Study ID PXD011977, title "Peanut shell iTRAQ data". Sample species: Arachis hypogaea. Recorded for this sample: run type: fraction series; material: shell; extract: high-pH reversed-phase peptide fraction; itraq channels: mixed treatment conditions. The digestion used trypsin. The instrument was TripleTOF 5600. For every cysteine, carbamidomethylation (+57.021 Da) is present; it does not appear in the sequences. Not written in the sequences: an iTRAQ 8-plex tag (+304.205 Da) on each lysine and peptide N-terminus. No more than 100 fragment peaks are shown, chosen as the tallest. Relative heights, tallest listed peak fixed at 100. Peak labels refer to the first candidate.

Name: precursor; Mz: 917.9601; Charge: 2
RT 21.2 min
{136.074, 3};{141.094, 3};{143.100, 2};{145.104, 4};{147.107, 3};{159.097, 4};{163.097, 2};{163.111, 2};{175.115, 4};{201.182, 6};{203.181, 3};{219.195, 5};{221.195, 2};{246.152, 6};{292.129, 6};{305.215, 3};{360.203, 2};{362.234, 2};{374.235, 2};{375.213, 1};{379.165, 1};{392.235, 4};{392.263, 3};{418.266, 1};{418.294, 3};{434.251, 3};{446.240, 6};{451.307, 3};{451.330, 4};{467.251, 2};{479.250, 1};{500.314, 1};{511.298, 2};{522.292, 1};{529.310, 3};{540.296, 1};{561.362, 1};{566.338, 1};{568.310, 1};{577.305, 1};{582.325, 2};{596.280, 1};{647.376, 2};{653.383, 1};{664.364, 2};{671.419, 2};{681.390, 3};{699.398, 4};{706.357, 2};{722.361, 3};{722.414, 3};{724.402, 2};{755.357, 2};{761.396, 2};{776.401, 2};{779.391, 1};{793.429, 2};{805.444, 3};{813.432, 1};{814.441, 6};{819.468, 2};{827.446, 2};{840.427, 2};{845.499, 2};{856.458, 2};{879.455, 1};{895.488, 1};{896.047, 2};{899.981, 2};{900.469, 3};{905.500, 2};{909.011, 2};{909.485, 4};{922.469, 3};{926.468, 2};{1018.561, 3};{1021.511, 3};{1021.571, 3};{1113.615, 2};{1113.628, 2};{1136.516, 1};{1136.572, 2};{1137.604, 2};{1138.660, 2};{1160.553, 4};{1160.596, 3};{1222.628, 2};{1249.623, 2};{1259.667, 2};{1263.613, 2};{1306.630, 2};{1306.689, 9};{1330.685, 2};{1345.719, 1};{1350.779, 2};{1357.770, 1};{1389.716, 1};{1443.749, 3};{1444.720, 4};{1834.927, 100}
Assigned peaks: {"246.152": "y2", "446.240": "y4", "722.361": "y6", "922.469": "y8", "1021.511": "y9", "1136.572": "y10", "1249.623": "y11", "1306.689": "y12", "1443.749": "y13", "529.310": "b2", "699.398": "b4", "814.441": "b5", "1113.615": "b8", "1389.716": "b10", "511.298": "b2-H2O", "568.310": "b3-H2O", "681.390": "b4-H2O", "895.488": "b6-H2O", "671.419": "a4", "909.485": "p-NH3++", "305.215": "whole tag"}
Putative IDs:
1. SHGLDVTVFEAEAR, 99%
Calculated monoisotopic mass: 1833.9528 Da
Precursor error: -25.7 ppm
Share of listed intensity explained: 20%
Bonds covered: 9 of 13
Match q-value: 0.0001
Observed mass: 1833.906 Da